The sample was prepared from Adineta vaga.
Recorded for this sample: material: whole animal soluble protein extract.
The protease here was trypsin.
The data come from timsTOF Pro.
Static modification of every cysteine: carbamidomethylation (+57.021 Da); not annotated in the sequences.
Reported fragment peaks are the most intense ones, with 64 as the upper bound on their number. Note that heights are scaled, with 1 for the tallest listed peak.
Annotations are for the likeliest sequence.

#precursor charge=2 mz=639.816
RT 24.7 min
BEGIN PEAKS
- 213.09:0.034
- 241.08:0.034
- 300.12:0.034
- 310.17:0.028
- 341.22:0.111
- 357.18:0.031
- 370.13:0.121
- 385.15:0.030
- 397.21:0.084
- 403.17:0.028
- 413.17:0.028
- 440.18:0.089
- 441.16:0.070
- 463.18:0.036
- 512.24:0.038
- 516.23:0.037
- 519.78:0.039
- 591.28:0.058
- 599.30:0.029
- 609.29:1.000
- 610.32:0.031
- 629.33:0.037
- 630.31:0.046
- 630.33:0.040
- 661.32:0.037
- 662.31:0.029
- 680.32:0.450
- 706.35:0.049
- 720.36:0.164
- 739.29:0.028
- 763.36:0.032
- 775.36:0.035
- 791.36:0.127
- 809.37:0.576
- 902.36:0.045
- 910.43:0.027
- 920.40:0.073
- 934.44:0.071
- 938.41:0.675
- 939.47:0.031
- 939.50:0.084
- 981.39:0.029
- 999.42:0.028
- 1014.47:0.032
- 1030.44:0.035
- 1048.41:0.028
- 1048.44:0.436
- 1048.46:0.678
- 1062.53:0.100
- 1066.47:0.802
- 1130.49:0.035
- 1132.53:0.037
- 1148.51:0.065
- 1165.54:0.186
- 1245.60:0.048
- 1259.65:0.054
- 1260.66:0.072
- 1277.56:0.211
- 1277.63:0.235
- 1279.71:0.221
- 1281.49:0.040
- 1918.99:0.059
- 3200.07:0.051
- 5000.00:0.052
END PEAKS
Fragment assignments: 609.29 (y5); 1066.47 (y9); 1048.46 (y9-H2O); 938.41 (y8); 809.37 (y7); 680.32 (y6); 1165.54 (y10); 791.36 (y7-H2O); 341.22 (b3); 397.21 (y3); 920.40 (y8-H2O); 1148.51 (y10-NH3); 591.28 (y5-H2O); 512.24 (y4); 463.18 (internal-PDSY); 300.12 (internal-PDS); 213.09 (internal-PD); 357.18 (internal-VQE); 599.30 (b5); 662.31 (y6-H2O); 310.17 (y2); 413.17 (internal-EAPD)
Peptide call: LVQEEAPDSYK
Confidence: 99%
Modifications: none
Calculated monoisotopic mass: 1277.6139 Da
Matched intensity: 63%
Bond coverage: 9 of 10
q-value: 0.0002
Order not shown by the fragments: Y10-K11